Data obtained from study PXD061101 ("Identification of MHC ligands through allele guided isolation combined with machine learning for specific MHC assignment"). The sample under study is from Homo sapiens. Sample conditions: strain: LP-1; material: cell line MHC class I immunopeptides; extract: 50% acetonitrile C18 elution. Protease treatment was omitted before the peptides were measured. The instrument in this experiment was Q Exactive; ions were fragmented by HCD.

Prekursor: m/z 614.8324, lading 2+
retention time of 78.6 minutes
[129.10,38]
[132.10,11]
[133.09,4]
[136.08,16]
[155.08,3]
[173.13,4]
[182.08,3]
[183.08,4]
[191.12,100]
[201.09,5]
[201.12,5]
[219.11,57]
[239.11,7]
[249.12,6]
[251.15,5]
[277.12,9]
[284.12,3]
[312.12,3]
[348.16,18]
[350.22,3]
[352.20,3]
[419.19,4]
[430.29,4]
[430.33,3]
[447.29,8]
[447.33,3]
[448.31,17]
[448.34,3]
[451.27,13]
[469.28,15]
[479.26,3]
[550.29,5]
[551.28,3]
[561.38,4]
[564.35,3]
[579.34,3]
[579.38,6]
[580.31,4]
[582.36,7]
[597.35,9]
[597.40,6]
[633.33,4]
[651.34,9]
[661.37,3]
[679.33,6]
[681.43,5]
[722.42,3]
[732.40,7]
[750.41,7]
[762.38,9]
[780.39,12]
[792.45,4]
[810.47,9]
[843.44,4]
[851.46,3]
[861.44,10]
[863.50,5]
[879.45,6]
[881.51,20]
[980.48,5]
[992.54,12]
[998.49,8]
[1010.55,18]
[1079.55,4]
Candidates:
  AFEAEVLHTVL: confident, 99%
PTMs: none; Chemical formula: C57H89N13O17; Mass error: +0.3 ppm; Explained intensity: 62%; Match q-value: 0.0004; From protein: Cytoplasmic tRNA 2-thiolation protein 1 (CTU1, Q7Z7A3); Observed mass: 1227.650 Da; Order not fixed by the main ion series: A1-F2, H8-T9
Matched peaks:
a2	191.12
b2	219.11
y8	881.51
y9	1010.55
b3	348.16
y4	469.28
y4-H2O	451.27
y9-H2O	992.54
y1	132.10
int FE	277.12
y7	810.47
b9	998.49
y5	582.36
int HT	239.11
int FE-CO	249.12
int EA	201.09
y8-H2O	863.50
int TV	201.12
int LH	251.15
y6	681.43
b9-H2O	980.48
y7-H2O	792.45
int TV-CO	173.13
b4	419.19
int EA-H2O	183.08
b10-H2O	1079.55
y5-H2O	564.35
int VLH	350.22
int EVLH	479.26
int LHT	352.20